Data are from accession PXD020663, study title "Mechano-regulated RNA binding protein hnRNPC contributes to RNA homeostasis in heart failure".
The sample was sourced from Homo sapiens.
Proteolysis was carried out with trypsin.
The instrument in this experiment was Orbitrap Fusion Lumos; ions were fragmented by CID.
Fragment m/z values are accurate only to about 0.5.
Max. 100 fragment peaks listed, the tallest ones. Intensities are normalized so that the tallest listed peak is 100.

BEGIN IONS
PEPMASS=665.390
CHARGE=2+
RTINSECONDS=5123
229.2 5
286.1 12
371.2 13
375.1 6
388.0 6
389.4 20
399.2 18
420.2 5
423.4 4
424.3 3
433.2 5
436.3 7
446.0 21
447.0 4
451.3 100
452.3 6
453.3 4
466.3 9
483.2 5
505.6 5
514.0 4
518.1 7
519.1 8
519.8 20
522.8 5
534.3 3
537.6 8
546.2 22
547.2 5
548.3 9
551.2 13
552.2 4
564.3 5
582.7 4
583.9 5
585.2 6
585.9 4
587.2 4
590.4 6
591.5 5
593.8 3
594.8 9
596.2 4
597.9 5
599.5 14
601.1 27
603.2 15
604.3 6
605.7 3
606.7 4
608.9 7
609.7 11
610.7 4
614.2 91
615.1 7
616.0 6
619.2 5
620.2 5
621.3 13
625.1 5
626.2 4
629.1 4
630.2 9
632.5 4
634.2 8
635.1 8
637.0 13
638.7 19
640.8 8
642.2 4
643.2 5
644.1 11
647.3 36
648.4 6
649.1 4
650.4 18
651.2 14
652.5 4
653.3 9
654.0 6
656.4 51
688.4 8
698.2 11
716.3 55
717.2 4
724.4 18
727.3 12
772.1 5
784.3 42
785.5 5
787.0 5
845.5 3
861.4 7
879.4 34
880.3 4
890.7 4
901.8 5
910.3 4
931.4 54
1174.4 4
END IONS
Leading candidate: DLGIFGLYK(tmtpro) - confident
Modified residues: a TMTpro tag on K9
Theoretical neutral mass: 1328.7665 Da
Intensity explained: 51%
From protein: Electrogenic aspartate/glutamate antiporter SLC25A12, mitochondrial (SLC25A12, O75746)
Annotated peaks:
451.3  y1
614.2  y2
716.3  b7
931.4  y5
656.4  parent-H2O(2+)
784.3  y4
879.4  b8
546.2  b5
399.2  b4
603.2  b6
551.2  y7(2+)
727.3  y3
286.1  b3
698.2  b7-H2O
466.3  y5(2+)
861.4  b8-H2O
615.1  y2 isotope
518.1  a5
452.3  y1 isotope
604.3  b6 isotope
585.2  b6-H2O
433.2  y1-H2O
547.2  b5 isotope
229.2  b2
717.2  b7 isotope
880.3  b8 isotope